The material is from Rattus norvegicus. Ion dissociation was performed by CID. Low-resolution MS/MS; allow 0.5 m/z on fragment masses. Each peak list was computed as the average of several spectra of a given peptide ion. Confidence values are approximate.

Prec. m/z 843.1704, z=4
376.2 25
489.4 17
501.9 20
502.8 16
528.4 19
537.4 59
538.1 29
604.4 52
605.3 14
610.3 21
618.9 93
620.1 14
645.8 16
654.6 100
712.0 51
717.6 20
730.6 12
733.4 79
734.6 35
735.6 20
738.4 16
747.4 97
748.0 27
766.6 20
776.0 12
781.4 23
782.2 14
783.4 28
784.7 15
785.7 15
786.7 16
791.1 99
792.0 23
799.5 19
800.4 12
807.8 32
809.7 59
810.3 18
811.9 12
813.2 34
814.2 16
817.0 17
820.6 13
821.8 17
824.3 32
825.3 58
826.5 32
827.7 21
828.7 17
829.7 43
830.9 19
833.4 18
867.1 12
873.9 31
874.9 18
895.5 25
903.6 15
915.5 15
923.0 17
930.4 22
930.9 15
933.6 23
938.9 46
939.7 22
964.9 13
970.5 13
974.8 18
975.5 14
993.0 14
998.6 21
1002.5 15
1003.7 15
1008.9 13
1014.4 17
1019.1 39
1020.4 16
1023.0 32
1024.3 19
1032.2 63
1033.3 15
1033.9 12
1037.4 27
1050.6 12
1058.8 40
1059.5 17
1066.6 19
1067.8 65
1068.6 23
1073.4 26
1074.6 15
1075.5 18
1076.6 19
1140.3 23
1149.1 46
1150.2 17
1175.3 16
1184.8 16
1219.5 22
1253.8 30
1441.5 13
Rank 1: ASFRPTDQVAYADASPFLVLSEASLEDLNSR 0.99
Mods: none
Molecular formula: C148H229N39O51
Theoretical neutral mass: 3368.6525 Da
Backbone bonds with an ion: 14 of 30
Order not fixed by the main ion series: A1-V9, P16-V19, S21-A23, S24-L25, N29-R31
Assigned peaks:
mz,ion
376.2,y3
489.4,y4
501.9,b9²⁺
537.4,b10²⁺
604.4,y5
605.3,y5+i
618.9,b11²⁺
654.6,b12²⁺
712.0,b13²⁺
733.4,y6
734.6,y6+i
791.1,b15²⁺
895.5,y16²⁺
915.5,y8-H2O
933.6,y8
938.9,y17²⁺
974.8,y18²⁺
1002.5,b9
1019.1,b19²⁺
1032.2,y19²⁺
1067.8,y20²⁺
1073.4,b10
1074.6,b10+i
1075.5,b20²⁺
1149.1,y21²⁺
1184.8,y22²⁺
1219.5,b23²⁺ or b11-NH3
1253.8,b24-H2O²⁺
1441.5,b27²⁺